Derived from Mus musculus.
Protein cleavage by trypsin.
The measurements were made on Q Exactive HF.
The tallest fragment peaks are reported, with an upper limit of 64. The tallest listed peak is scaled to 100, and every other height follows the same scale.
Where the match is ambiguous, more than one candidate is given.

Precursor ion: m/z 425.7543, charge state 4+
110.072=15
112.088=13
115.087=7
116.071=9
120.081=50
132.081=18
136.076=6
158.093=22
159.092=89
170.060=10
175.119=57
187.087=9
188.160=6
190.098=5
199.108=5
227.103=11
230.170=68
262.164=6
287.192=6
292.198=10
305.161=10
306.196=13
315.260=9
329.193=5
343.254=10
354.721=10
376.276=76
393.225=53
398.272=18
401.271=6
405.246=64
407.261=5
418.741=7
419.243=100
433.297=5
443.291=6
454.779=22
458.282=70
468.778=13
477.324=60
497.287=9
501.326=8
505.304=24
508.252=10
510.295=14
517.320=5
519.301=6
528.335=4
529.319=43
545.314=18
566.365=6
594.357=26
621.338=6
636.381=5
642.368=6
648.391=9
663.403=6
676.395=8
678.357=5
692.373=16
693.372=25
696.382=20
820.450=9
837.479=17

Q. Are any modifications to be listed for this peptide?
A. Yes, the following: a TMT 6/10/11-plex tag on the N-terminus and a TMT 6/10/11-plex tag on K11.

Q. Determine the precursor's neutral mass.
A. The neutral mass is 1698.988 Da, from (m/z − 1.00728) × 4.

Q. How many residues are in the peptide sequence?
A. Peptide length = 11 residues.

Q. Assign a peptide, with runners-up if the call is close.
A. [TMT6plex]-GRPAPEVTWTK[TMT6plex] (0.99)

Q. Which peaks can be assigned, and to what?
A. 112.088 imm. R-NH3; 159.092 imm. W; 230.170 whole tag; 262.164 b3-NH3++; 287.192 b1; 306.196 b4++; 354.721 b5++; 376.276 y1; 419.243 b6++; 443.291 b2; 468.778 b7++; 477.324 y2; 510.295 b8-H2O++; 519.301 b8++; 545.314 y7++; 594.357 b4-NH3; 663.403 y3; 820.450 b6-NH3; 837.479 b6

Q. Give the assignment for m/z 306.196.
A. At m/z 306.196 the ion is b4++, which denotes the first 4 residues (GRPA), charge 2+.

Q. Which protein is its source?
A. Titin (Ttn, A2ASS6), residues 22591 to 22601.